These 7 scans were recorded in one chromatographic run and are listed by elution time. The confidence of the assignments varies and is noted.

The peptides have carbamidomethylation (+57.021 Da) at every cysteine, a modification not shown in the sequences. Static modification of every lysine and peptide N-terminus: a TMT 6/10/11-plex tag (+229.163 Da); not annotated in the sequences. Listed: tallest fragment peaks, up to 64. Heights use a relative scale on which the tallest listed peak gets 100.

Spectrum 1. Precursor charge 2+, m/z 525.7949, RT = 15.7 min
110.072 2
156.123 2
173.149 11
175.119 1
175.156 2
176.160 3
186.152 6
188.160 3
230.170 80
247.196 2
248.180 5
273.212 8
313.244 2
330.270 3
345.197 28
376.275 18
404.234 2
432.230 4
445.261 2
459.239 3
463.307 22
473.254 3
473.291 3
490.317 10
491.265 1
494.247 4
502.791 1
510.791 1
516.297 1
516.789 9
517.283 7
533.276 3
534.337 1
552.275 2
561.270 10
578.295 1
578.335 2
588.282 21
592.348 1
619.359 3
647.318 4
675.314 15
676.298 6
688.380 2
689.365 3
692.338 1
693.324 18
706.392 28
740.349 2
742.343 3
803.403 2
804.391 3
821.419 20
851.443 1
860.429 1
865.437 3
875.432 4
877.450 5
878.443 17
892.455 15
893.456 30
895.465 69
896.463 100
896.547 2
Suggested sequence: no reliable match
Precursor neutral mass: 1049.575 Da

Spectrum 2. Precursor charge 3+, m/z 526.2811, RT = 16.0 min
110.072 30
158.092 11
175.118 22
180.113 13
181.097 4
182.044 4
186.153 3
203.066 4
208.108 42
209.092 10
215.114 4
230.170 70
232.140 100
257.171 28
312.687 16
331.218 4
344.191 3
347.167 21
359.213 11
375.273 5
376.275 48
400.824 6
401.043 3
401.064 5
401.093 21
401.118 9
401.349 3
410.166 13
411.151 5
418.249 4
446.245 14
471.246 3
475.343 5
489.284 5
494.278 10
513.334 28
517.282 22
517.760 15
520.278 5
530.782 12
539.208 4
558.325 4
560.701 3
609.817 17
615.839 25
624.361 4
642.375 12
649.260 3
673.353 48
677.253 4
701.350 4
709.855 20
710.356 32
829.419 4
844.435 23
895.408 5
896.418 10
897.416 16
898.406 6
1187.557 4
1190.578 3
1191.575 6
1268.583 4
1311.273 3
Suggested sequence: ESAPSGKDDGR
Probability correct: 0.85
Next best: nothing close
Bond coverage: 7 of 10 | Source protein: A-kinase anchor protein 5 (Akap5, P24587) | Organism: Rattus norvegicus | Precursor neutral mass: 1575.821 Da | Residues whose order the peaks leave open: P4-K7
Peaks accounted for: y1-NH3+ at 158.09, y1+ at 175.12, y2-NH3+ at 215.11, intact tag at 230.17, y2+ at 232.14, a1+ at 331.22, y3+ at 347.17, b1+ at 359.21, a2+ at 418.25, b2+ at 446.25, a3+ at 489.28, b3+ at 517.28, p-H2O+++ at 520.28, y8++ at 530.78, b7++ at 558.33, y10++ at 609.82, b8++ at 615.84, b9++ at 673.35, internal-PSGKDD at 829.42

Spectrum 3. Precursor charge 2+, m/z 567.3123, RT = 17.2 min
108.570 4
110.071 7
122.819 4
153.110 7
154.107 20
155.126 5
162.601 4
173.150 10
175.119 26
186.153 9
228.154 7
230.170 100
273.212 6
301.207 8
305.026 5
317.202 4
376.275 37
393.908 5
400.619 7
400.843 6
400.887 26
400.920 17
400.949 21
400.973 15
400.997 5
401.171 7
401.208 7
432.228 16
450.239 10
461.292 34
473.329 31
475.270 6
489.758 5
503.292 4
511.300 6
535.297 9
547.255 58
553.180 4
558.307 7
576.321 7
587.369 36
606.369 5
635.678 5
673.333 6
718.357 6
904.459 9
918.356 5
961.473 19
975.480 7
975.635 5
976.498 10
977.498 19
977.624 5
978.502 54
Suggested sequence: no peptide assigned
Precursor neutral mass: 1132.610 Da

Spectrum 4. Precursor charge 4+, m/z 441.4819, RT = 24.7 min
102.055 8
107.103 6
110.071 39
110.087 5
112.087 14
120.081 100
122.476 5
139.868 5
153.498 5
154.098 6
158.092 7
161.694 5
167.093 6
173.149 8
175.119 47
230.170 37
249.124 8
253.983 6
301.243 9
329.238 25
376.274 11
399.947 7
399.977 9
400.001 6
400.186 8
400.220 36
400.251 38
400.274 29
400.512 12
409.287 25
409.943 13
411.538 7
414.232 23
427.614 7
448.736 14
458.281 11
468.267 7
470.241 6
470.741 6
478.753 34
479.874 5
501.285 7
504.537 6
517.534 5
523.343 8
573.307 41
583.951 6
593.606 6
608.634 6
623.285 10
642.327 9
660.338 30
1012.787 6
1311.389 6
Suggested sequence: VEDSFEGERPGRR
Probability correct: 0.95
Next best: nothing close
Bond coverage: 7 of 12 | Source protein: RCG58541, isoform CRA_a (Bend3, A6K6X1) | Organism: Rattus norvegicus | Precursor neutral mass: 1761.898 Da | Residues whose order the peaks leave open: G7-R12
Peaks accounted for: imm(E) at 102.06, imm(R-NH3) at 112.09, imm(F) at 120.08, y1-NH3+ at 158.09, y1+ at 175.12, intact tag at 230.17, a1+ at 301.24, b1+ at 329.24, y7++ at 414.23, b2+ at 458.28, y4-NH3+ at 468.27, y8-NH3++ at 470.24, y8-NH3++ isotope at 470.74, y8++ at 478.75, b3+ at 573.31, b4-H2O+ at 642.33, b4+ at 660.34

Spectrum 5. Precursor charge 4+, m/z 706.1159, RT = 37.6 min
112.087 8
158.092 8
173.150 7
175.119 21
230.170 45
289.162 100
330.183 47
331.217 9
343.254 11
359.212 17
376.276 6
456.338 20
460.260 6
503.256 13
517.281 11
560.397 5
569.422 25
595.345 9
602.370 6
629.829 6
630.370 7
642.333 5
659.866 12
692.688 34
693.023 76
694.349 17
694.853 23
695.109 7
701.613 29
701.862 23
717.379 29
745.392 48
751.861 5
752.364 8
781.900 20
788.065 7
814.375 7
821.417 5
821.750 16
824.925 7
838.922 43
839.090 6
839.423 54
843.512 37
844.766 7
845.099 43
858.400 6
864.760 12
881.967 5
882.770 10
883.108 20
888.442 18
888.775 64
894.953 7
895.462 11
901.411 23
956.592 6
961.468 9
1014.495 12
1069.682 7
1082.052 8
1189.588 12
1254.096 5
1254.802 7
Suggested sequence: no peptide assigned
Precursor neutral mass: 2820.434 Da

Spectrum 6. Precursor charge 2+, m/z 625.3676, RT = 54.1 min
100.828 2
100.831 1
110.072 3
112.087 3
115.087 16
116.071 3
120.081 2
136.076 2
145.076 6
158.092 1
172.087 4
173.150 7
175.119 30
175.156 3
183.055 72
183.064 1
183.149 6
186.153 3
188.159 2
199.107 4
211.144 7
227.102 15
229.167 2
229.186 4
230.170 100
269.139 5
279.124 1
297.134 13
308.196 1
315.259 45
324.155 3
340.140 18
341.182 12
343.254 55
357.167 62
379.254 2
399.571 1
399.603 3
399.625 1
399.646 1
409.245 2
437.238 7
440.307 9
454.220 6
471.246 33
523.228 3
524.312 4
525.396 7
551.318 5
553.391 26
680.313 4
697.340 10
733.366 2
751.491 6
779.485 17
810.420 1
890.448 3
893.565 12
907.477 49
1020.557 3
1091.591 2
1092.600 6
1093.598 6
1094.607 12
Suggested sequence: no peptide assigned
Precursor neutral mass: 1248.721 Da

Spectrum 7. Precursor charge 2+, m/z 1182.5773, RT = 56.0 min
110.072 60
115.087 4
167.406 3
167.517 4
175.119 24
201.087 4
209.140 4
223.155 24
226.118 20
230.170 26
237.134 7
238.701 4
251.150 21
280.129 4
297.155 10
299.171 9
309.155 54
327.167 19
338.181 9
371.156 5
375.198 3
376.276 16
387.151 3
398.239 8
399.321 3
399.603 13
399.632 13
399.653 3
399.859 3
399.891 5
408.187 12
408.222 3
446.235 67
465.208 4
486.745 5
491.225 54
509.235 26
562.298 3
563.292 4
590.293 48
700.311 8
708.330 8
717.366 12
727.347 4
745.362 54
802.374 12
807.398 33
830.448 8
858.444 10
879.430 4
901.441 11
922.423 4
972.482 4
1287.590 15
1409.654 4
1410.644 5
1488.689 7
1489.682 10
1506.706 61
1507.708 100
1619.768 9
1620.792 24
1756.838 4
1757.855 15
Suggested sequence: no peptide assigned
Precursor neutral mass: 2363.140 Da

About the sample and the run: The sample was taken from Rattus norvegicus. Heated tissue or blood lysates processed with modified SP3, trypsin digestion, TMT10 labelling; shotgun LC-MS/MS on Q Exactive and Orbitrap Fusion Lumos. Digest: trypsin. MS/MS fragmentation: HCD.